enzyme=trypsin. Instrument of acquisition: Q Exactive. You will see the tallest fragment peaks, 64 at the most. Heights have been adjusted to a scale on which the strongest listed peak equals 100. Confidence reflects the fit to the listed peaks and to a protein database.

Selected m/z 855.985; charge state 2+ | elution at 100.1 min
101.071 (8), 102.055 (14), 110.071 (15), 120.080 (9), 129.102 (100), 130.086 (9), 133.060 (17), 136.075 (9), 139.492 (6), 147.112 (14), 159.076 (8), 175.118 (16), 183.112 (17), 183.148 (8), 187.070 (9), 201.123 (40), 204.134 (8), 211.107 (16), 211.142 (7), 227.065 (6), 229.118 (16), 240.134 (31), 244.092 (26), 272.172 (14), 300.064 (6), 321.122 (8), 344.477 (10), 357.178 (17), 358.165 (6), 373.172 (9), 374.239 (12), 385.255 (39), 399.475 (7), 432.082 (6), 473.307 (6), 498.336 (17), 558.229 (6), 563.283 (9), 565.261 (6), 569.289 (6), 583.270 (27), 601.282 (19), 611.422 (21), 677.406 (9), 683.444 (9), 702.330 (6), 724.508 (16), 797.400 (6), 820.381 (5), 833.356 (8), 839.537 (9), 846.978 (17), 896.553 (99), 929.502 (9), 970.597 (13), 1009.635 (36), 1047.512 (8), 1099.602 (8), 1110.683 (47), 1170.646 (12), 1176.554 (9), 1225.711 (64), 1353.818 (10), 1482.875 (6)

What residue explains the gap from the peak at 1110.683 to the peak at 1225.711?
The gap comes to 115.028. The residue that fits is aspartate (D), residue mass 115.027.

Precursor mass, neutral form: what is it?
Evaluating 2 × (m/z − 1.00728) gives 1709.955 Da.

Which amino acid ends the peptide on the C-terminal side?
Arginine, symbol R.

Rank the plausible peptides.
EVEKDTIGDIIILPR
Estimated confidence: 99%

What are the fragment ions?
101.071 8 ?
102.055 14 a1+
110.071 15 ?
120.080 9 ?
129.102 100 ?
130.086 9 ?
133.060 17 ?
136.075 9 ?
139.492 6 ?
147.112 14 ?
159.076 8 ?
175.118 16 y1+
183.112 17 ?
183.148 8 int(LP-CO)
187.070 9 ?
201.123 40 a2+
204.134 8 ?
211.107 16 b2-H2O+
211.142 7 int(LP)
227.065 6 ?
229.118 16 b2+
240.134 31 ?
244.092 26 ?
272.172 14 y2+
300.064 6 ?
321.122 8 ?
344.477 10 ?
357.178 17 ?
358.165 6 b3+
373.172 9 int(EKD)
374.239 12 ?
385.255 39 y3+
399.475 7 ?
432.082 6 ?
473.307 6 ?
498.336 17 y4+
558.229 6 ?
563.283 9 ?
565.261 6 ?
569.289 6 ?
583.270 27 b5-H2O+
601.282 19 b5+
611.422 21 y5+
677.406 9 y12++
683.444 9 ?
702.330 6 b6+
724.508 16 y6+
797.400 6 b7-H2O+
820.381 5 ?
833.356 8 ?
839.537 9 y7+
846.978 17 prec-H2O++
896.553 99 y8+
929.502 9 ?
970.597 13 ?
1009.635 36 y9+
1047.512 8 ?
1099.602 8 ?
1110.683 47 y10+
1170.646 12 ?
1176.554 9 ?
1225.711 64 y11+
1353.818 10 y12+
1482.875 6 ?

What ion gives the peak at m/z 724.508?
m/z 724.508 is identified as y6+, representing the last 6 residues (IIILPR), charge 1+.

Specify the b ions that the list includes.
b2, b3, b5 and b6.

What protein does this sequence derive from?
Glycerol-3-phosphate acyltransferase (plsB, P58130, Escherichia coli), residues 586 to 600.